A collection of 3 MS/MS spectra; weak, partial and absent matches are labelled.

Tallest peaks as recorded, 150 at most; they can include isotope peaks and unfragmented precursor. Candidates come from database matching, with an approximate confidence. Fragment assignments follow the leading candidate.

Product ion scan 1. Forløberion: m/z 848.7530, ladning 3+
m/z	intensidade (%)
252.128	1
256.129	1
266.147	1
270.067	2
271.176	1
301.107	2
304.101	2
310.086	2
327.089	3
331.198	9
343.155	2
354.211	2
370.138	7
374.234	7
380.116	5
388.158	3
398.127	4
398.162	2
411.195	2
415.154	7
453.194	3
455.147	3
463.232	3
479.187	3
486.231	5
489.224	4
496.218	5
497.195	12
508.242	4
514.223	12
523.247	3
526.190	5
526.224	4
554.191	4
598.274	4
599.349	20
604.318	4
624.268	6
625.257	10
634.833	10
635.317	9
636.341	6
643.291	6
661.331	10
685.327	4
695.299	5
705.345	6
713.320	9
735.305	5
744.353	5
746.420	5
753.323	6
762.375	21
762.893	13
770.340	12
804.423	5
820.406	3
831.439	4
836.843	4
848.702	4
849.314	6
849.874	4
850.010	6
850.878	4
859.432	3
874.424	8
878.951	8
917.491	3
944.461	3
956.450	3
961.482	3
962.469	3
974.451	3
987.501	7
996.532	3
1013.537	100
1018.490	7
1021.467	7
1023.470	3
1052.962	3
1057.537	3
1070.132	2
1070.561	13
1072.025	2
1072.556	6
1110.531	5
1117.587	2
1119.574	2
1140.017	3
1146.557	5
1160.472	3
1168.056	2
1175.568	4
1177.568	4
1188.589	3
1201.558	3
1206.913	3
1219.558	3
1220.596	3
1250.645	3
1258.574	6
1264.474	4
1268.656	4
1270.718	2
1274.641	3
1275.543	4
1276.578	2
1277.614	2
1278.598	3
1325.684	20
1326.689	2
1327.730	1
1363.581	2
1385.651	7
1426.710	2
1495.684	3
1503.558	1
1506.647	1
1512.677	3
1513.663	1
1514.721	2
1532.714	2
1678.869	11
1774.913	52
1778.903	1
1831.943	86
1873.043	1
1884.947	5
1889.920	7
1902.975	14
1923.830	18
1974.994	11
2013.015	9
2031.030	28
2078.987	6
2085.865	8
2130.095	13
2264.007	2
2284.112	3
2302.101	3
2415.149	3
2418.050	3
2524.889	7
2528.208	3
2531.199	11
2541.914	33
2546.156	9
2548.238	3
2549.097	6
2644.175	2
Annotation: 374.234 is y4; 599.349 is y7; 746.420 is y8; 1013.537 is y11; 1070.561 is y12; 1268.656 is y14; 634.833 is y14^2+; 1325.684 is y15; 1426.710 is y16; 1774.913 is y20; 1831.943 is y21; 1902.975 is y22; 987.501 is y23^2+; 2031.030 is y24; 2130.095 is y25; 415.154 is b5; 514.223 is b6; 713.320 is b9; 770.340 is b10; 1021.467 is b13; 1219.558 is b15; 1276.578 is b16; 1250.645 is y14-H2O; 705.345 is y16-NH3^2+; 878.951 is y20-H2O^2+; 1884.947 is y22-H2O; 2013.015 is y24-H2O; 270.067 is b3-NH3; 327.089 is b4-NH3; 398.127 is b5-NH3; 496.218 is b6-H2O; 497.195 is b6-NH3; 624.268 is b8-H2O; 625.257 is b8-NH3; 695.299 is b9-H2O; 753.323 is b10-NH3; 1201.558 is b15-H2O; 1258.574 is b16-H2O; 486.231 is a6; 685.327 is a9; 256.129 is int. GPT; 523.247 is int. PTGPP(+15.99)G; 1326.689 is y15 isotope
Likeliest peptide: GNDGAVGAAGPPGPTGPTGPP(+15.99)GFPGAVGAK
Confidence: outside chance, 35%

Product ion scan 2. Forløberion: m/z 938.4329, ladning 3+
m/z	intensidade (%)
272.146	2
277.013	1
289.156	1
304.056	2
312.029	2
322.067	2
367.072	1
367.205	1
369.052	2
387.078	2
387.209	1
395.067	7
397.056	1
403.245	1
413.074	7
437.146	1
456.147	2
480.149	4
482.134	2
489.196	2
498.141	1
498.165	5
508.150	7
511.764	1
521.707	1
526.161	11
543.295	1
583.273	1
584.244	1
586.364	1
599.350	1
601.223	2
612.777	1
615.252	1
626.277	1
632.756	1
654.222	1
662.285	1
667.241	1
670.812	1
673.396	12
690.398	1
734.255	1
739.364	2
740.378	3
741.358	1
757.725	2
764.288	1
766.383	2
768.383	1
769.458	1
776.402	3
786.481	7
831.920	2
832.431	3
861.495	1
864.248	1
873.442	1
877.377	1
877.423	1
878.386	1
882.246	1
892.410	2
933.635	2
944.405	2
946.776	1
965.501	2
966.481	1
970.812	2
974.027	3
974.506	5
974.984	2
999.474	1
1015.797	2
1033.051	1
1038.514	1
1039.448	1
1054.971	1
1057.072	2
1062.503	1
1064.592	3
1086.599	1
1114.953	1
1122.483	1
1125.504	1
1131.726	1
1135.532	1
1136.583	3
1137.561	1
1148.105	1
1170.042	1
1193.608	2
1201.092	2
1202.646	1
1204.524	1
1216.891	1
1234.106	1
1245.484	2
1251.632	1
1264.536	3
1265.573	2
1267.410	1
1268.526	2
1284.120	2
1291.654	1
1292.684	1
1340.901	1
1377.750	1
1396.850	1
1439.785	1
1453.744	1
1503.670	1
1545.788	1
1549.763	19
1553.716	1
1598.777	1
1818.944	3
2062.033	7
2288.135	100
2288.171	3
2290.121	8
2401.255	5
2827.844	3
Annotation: 289.156 is y2; 586.364 is y5; 673.396 is y6; 786.481 is y7; 1193.608 is y10; 1292.684 is y11; 1549.763 is y13; 831.920 is y14^2+; 1818.944 is y15; 2062.033 is y17; 2288.135 is y19; 1201.092 is y20^2+; 1251.632 is y21^2+; 312.029 is b2; 413.074 is b3; 526.161 is b4; 1264.536 is b10; 632.756 is b10^2+; 769.458 is y7-NH3; 766.383 is y13-H2O^2+; 965.501 is y16-NH3^2+; 395.067 is b3-H2O; 508.150 is b4-H2O; 734.255 is b6-H2O; 498.165 is a4; 601.223 is int. PC(+57.02)VED; 764.288 is int. PC(+57.02)VEDY
Likeliest peptide: C(+47.98)C(+57.02)TLPEDQRLPC(+57.02)VEDYLSAILNR
Confidence: probable, 90%
Modified residues: trioxidation on C1, carbamidomethylation on C2 and carbamidomethylation on C12 | Bonds covered: 13 of 22 | Taxon: Mus musculus

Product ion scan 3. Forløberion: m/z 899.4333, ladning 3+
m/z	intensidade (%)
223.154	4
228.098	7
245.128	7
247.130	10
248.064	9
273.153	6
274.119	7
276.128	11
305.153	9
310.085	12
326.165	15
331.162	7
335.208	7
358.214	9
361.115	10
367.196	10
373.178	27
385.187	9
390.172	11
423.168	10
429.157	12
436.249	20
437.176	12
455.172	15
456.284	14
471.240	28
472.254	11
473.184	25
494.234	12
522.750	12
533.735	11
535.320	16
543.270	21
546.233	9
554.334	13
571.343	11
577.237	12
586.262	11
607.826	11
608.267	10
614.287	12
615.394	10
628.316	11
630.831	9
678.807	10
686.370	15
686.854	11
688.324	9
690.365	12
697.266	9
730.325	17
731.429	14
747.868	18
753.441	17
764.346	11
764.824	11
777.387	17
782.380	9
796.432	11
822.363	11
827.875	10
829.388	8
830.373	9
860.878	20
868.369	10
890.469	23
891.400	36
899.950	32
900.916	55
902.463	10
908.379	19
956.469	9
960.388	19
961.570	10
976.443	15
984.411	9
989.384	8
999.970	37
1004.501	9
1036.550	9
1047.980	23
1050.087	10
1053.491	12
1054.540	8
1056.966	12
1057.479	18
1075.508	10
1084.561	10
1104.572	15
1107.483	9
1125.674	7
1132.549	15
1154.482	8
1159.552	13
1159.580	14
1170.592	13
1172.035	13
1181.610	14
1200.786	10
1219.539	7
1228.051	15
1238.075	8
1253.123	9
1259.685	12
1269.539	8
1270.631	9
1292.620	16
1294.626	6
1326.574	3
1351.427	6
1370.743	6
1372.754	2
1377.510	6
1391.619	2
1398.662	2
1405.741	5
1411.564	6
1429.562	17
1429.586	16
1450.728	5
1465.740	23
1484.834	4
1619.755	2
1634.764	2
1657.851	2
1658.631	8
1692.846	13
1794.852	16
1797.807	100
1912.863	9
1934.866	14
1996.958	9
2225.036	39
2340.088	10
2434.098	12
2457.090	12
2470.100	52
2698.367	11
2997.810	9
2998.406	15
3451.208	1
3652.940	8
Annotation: 472.254 is y4; 1269.539 is y10; 1429.562 is y11; 764.824 is y12^2+; 1797.807 is y15; 1056.966 is y18^2+; 2470.100 is y21; 471.240 is b4; 2225.036 is b19; 1411.564 is y11-H2O; 1047.980 is y18-H2O^2+
Likeliest peptide: ILEDLDSLGVLVC(+57.02)YMHNHN(+0.98)HSTK
Confidence: outside chance, 20%
Runners-up: ILEDLDSLGVLVC(+57.02)YMHN(+0.98)HNHSTK, outside chance, 15%

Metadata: The sample derives from Mus musculus. Digestion enzyme: trypsin. Recorded on timsTOF Pro. Fragments with a clear isotope pattern were recalculated as singly charged ions.